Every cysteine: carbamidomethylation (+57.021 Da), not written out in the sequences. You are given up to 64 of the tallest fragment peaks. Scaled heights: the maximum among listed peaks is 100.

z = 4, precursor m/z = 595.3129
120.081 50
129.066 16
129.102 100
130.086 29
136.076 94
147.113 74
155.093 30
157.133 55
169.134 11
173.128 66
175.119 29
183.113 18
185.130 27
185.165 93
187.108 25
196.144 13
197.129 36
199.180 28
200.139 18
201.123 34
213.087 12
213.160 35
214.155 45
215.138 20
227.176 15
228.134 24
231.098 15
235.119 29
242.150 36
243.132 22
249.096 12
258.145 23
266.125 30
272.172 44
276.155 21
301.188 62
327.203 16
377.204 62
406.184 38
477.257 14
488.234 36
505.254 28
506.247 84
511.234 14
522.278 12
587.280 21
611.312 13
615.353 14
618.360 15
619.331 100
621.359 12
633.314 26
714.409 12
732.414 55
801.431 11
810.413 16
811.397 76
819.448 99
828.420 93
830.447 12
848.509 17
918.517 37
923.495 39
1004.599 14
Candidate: QLSLDRDPHGNVQVSLIETEK 98%
Elemental formula: C101H168N30O36
Precursor error: -0.5 ppm
Share of listed intensity explained: 66%
Bond coverage: 10 of 20
Assigned peaks:
619.331	y5
129.102	y1-H2O
819.448	y7
828.420	b7
506.247	y4
811.397	b7-NH3
147.113	y1
173.128	internal LS-CO
301.188	a3
377.204	y3
732.414	y6
214.155	a2
406.184	internal PHGN
918.517	y8
242.150	b2
488.234	y4-H2O
201.123	internal LS
235.119	internal PH
130.086	y1-NH3
505.254	internal PHGNV
199.180	internal LI-CO
633.314	internal PHGNVQ
187.108	internal VS
228.134	internal VQ
258.145	y2-H2O
243.132	internal IE
276.155	y2
215.138	internal IE-CO
183.113	internal LS-H2O
200.139	internal VQ-CO
810.413	b7-H2O
327.203	internal VQV
227.176	internal LI
231.098	internal ET
213.087	internal DP
714.409	y6-H2O
801.431	y7-H2O

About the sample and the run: Peptides were generated by digestion with trypsin. MS2 spectra: HCD, acquired on Q Exactive HF.